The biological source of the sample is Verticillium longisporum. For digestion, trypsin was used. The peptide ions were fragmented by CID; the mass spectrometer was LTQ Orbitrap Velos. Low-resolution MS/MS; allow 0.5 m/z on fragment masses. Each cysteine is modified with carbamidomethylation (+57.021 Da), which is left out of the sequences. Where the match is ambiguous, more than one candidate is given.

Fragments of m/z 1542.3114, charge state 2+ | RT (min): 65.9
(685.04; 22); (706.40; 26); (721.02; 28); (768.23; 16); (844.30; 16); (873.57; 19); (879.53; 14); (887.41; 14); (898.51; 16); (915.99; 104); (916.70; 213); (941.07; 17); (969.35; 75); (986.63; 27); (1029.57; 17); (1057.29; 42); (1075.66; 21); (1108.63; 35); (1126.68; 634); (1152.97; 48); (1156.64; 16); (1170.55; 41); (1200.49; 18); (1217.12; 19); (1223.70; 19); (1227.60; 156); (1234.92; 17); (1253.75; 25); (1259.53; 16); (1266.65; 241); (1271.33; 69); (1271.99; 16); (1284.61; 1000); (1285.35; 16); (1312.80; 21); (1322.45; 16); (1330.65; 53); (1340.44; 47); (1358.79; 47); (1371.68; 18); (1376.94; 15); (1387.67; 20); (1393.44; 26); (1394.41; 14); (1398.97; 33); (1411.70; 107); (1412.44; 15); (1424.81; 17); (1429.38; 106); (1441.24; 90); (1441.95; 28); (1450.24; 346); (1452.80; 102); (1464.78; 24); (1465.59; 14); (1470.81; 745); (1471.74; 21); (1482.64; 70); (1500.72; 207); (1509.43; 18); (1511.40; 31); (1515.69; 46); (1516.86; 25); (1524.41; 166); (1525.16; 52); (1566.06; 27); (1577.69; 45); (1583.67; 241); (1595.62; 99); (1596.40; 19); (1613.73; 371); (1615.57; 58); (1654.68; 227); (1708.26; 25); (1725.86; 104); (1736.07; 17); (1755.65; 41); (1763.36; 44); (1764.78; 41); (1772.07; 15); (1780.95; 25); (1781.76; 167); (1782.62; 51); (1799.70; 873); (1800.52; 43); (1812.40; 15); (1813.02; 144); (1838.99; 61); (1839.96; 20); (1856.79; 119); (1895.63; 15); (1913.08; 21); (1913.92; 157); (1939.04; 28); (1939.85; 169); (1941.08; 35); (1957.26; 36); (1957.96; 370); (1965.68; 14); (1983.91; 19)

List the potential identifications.
#1 ALPSVEQFNALTSAALWGTPLPLNADGTTK | firm

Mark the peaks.
706.40: y7
916.70: y9
1126.68: y11
1227.60: y12
1284.61: y13
1470.81: y14
1583.67: y15
1654.68: y16
1725.86: y17
1813.02: y18
1913.92: y19
1450.24: y28 2+
1057.29: b10
1170.55: b11
1429.38: b14
1500.72: b15
1613.73: b16
1799.70: b17
1856.79: b18
1957.96: b19
1108.63: y11-H2O
1266.65: y13-H2O
1452.80: y14-H2O
1441.24: y28-H2O 2+
969.35: b9-NH3
1253.75: b12-H2O
1411.70: b14-H2O
1482.64: b15-H2O
1595.62: b16-H2O
1781.76: b17-H2O
1838.99: b18-H2O
1939.85: b19-H2O
1330.65: a13
1471.74: y14 isotope
1782.62: b17-H2O isotope
1800.52: b17 isotope

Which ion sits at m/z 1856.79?
The annotation at m/z 1856.79 is b18, which stands for the first 18 residues (ALPSVEQFNALTSAALWG), charge 1+.

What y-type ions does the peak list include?
y7, y9, y11, y12, y13, y14, y15, y16, y17, y18, y19 and y28.

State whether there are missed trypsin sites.
No missed sites.

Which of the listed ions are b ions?
b10, b11, b14, b15, b16, b17, b18 and b19.